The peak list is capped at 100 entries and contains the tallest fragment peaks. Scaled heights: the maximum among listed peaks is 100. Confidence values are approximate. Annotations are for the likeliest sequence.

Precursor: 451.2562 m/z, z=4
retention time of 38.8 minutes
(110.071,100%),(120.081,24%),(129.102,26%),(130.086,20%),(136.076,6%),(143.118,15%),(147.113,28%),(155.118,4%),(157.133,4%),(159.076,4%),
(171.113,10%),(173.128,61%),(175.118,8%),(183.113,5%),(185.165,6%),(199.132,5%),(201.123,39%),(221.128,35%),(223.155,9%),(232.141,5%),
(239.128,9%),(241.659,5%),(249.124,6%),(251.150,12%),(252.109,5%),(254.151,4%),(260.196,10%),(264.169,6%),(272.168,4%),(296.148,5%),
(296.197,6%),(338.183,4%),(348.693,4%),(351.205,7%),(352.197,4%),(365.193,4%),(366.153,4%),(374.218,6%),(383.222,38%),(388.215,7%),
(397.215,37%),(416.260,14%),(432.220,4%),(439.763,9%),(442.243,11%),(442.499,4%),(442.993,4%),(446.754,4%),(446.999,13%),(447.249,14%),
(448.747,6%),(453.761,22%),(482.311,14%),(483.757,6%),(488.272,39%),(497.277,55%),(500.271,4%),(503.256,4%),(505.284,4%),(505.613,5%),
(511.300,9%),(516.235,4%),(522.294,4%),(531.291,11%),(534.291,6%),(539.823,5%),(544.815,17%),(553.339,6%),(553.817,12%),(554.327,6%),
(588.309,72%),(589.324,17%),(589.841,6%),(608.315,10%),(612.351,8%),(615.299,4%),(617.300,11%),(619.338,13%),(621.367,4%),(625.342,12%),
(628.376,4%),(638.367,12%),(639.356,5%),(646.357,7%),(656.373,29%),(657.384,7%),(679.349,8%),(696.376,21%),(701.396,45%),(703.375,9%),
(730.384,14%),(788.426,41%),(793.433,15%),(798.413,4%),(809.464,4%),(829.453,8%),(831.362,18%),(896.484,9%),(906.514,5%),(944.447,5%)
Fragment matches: 147.113 [y_1], 260.196 [y_2], 199.132 [y_3++], 511.300 [y_4], 625.342 [y_5], 696.376 [y_6], 348.693 [y_6++], 809.464 [y_7], 896.484 [y_8], 448.747 [y_8++], 505.284 [y_9++], 171.113 [b_2], 442.243 [b_4], 656.373 [b_6], 793.433 [b_7], 397.215 [b_7++], 906.514 [b_8], 453.761 [b_8++], 497.277 [b_9++], 553.817 [b_10++], 646.357 [b_12++], 703.375 [b_13++], 129.102 [y_1-H2O], 130.086 [y_1-NH3], 608.315 [y_5-NH3], 679.349 [y_6-NH3], 638.367 [b_6-H2O], 388.215 [b_7-H2O++], 488.272 [b_9-H2O++], 544.815 [b_10-H2O++], 143.118 [a_2], 628.376 [a_6], 446.754 [precursor-H2O++++], 446.999 [precursor-NH3++++], 173.128 [internal LS-CO], 183.113 [internal LS-H2O], 201.123 [internal LS], 223.155 [internal HL-CO], 251.150 [internal HL], 252.109 [internal NH], 338.183 [internal HLS], 352.197 [internal LTH], 365.193 [internal NHI], 366.153 [internal NNH], 110.071 [imm(H)], 447.249 [precursor-NH3++++ isotope]
Likeliest peptide: GLRDLTHLSLANNHIK
Confidence: almost certain
Also possible: none found
Matched intensity: 56%; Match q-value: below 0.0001; Order not fixed by the main ion series: G1-L2, R3-D4, L5-T6
Likely interfering peptide: LGITHVLNAAEGR [z=3] - 175.118 [y_1], 232.141 [y_2], 432.220 [y_4], 503.256 [y_5], 617.300 [y_6], 621.367 [b_6], 730.384 [y_7], 829.453 [y_8]

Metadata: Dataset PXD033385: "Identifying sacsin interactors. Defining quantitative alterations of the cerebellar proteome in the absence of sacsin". Species in the dataset: Homo sapiens and Mus musculus. The sample: strain: C57BL/6; material: cerebellum; genotype: Sacs knockout; extract: whole tissue lysate (8 M urea); method: Orbitrap Exploris 480. Protein digestion was performed with trypsin. Precursor fragmentation: HCD.